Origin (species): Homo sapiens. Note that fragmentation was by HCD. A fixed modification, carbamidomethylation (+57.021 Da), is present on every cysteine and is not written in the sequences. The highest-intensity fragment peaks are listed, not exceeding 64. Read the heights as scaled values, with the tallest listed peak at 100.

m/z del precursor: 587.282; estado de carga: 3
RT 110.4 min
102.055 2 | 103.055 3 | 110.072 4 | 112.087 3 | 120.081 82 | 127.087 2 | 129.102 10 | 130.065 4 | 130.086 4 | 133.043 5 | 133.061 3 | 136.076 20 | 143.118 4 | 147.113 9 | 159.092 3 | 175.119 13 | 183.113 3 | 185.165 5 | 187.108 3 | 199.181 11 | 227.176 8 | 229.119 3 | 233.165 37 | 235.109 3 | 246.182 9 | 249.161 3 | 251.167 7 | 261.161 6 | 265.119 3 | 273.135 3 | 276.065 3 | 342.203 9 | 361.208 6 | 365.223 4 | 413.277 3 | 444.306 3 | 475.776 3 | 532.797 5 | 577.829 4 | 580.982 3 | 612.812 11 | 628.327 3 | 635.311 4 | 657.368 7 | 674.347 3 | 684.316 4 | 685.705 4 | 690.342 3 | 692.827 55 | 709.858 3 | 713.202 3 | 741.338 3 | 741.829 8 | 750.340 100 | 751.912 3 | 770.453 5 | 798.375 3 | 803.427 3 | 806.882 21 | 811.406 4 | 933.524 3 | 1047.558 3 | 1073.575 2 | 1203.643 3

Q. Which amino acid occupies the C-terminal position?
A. The residue is arginine (R).

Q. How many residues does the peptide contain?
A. Number of residues: 13.

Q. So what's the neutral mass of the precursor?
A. It comes to 1758.824 Da, via (m/z − 1.00728) × 3.

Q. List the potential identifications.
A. FLDCCNYITELRR
Match probability: 99%

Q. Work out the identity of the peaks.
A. 102.06 is Imm-E; 112.09 is Imm-R-NH3; 120.08 is Imm-F; 133.04 is Imm-C(cam); 136.08 is Imm-Y; 175.12 is y1; 229.12 is LD internal; 233.17 is a2; 261.16 is b2; 276.07 is DC internal; 444.31 is y3; 475.78 is y7^2+; 532.80 is y8^2+; 612.81 is y9^2+; 657.37 is y5-NH3; 684.32 is y10-NH3^2+; 692.83 is y10^2+; 741.34 is y11-H2O^2+; 741.83 is y11-NH3^2+; 750.34 is y11^2+; 770.45 is y6-NH3; 798.38 is y12-NH3^2+; 806.88 is y12^2+; 933.52 is y7-NH3; 1047.56 is y8-NH3

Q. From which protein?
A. Complement C3 (C3, P01024), residues 724 to 736.

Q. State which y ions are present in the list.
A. y1, y3, y7, y8, y9, y10, y11 and y12.

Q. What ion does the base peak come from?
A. The signal at m/z 750.340 corresponds to y11^2+, namely the last 11 residues (DCCNYITELRR), charge 2+.

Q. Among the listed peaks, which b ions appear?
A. b2.